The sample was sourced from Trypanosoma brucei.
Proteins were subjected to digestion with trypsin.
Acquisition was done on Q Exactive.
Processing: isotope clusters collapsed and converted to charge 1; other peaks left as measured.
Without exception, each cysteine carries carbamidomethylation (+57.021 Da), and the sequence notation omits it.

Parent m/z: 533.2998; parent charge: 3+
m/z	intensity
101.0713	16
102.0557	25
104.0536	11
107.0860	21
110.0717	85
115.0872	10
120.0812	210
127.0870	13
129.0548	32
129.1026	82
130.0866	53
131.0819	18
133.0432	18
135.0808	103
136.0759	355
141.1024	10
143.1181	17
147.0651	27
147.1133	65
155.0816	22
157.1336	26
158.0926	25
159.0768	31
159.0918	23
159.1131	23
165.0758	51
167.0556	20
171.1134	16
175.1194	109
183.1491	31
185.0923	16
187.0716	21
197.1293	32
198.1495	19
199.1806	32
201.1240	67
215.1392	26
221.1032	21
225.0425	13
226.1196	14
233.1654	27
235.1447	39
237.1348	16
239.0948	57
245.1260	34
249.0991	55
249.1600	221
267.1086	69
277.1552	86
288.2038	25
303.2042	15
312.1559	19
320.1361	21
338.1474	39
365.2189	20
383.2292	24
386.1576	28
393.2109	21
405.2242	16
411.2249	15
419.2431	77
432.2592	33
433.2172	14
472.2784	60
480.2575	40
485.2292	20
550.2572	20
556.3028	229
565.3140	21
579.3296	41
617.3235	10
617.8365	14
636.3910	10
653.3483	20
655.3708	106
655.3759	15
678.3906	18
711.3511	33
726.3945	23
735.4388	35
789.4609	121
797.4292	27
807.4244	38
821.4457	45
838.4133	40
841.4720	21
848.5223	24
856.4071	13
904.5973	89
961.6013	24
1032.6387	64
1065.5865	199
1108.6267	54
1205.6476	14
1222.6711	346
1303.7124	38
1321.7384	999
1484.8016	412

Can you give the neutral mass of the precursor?
1596.878 Da, obtained as 3 × (m/z − 1.00728).

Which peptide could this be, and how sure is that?
LYVNYRPIFGISR [high]

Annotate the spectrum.
- 1321.7384: y11
- 1484.8016: y12
- 136.0759: imm(Y)
- 1222.6711: y10
- 249.1600: a2
- 120.0812: imm(F)
- 789.4609: y7
- 175.1194: y1
- 277.1552: b2
- 201.1240: int. IS
- 1108.6267: y9
- 579.3296: y5
- 245.1260: y2-NH3
- 432.2592: y4
- 158.0926: y1-NH3
- 143.1181: int. GI-CO
- 171.1134: int. GI
- 405.2242: b6^2+
- 1205.6476: b10-H2O

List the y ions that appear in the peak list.
y1, y4, y5, y7, y9, y10, y11 and y12.

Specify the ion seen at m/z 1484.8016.
Peak m/z 1484.8016 -> y12: the last 12 residues (YVNYRPIFGISR), charge 1+.

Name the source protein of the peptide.
Cilia- and flagella-associated protein 251 (Tb03.30P12.250, Q57ZE4), residues 922 to 934.